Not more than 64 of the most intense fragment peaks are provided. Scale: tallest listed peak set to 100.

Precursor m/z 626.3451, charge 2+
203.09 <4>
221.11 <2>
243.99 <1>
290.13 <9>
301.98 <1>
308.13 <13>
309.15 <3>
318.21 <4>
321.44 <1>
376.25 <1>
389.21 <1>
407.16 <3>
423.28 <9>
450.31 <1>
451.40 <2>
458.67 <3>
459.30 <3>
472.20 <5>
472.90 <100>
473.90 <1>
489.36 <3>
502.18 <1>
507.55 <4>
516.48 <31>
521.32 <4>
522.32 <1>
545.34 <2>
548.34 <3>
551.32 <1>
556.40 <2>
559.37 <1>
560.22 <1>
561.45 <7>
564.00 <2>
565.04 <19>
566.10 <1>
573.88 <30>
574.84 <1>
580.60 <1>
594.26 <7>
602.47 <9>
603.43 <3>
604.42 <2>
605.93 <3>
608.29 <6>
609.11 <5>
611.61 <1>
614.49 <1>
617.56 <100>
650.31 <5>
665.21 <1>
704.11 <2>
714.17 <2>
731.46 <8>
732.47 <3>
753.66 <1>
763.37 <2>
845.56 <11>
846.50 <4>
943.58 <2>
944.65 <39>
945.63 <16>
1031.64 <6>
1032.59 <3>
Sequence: (tmtpro)-ALIENVSDS (99%)
Calculated monoisotopic mass: 1250.6679 Da; Error: +6.2 ppm; Explained intensity: 46%; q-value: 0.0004; Source protein: Mitochondrial fission regulator 1 (MTFR1, Q15390); Position in protein: 325-333
Interpreted peaks: 308.13: y3, 407.16: y4, 521.32: y5, 650.31: y6, 489.36: b2, 602.47: b3, 731.46: b4, 845.56: b5, 944.65: b6, 1031.64: b7, 203.09: y2-H2O, 290.13: y3-H2O, 617.56: precursor-H2O(2+), 522.32: y5 M+1, 603.43: b3 M+1, 732.47: b4 M+1, 846.50: b5 M+1, 945.63: b6 M+1, 1032.59: b7 M+1

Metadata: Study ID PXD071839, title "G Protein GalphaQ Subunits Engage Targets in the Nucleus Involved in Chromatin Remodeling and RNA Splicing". The sample is from Homo sapiens. The proteins were cleaved with trypsin. For these measurements the instrument was Orbitrap Fusion and fragmentation was done by CID. The fragment scans are low resolution (about ±0.5 m/z).